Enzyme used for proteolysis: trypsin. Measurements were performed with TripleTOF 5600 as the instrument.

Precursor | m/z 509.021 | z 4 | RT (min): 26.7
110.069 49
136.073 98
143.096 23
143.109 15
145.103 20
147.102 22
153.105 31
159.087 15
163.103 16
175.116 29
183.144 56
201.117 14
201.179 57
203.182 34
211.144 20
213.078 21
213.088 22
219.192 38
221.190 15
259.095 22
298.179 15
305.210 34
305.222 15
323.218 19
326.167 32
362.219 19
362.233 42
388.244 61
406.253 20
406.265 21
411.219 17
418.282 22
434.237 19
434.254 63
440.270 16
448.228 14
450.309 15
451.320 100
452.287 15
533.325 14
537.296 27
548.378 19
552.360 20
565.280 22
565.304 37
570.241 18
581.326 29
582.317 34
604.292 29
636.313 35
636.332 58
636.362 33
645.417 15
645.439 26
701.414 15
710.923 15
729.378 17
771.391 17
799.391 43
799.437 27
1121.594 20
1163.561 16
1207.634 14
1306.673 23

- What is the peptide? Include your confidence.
  * [+304.2054]-EMAYIPLDEDTK[+304.2054]	secure, 99%

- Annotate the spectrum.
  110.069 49 n/a
136.073 98 imm. Y
143.096 23 n/a
143.109 15 n/a
145.103 20 n/a
147.102 22 n/a
153.105 31 n/a
159.087 15 n/a
163.103 16 n/a
175.116 29 n/a
183.144 56 n/a
201.117 14 n/a
201.179 57 n/a
203.182 34 n/a
211.144 20 n/a
213.078 21 n/a
213.088 22 n/a
219.192 38 n/a
221.190 15 n/a
259.095 22 n/a
298.179 15 n/a
305.210 34 tag ion
305.222 15 n/a
323.218 19 n/a
326.167 32 int. PLD
362.219 19 n/a
362.233 42 n/a
388.244 61 n/a
406.253 20 n/a
406.265 21 a1
411.219 17 n/a
418.282 22 n/a
434.237 19 n/a
434.254 63 b1
440.270 16 n/a
448.228 14 n/a
450.309 15 n/a
451.320 100 y1
452.287 15 n/a
533.325 14 n/a
537.296 27 a2
548.378 19 n/a
552.360 20 y2
565.280 22 n/a
565.304 37 b2
570.241 18 int. PLDED
581.326 29 n/a
582.317 34 n/a
604.292 29 n/a
636.313 35 n/a
636.332 58 b3
636.362 33 n/a
645.417 15 n/a
645.439 26 n/a
701.414 15 n/a
710.923 15 n/a
729.378 17 n/a
771.391 17 n/a
799.391 43 b4
799.437 27 n/a
1121.594 20 y7
1163.561 16 n/a
1207.634 14 n/a
1306.673 23 n/a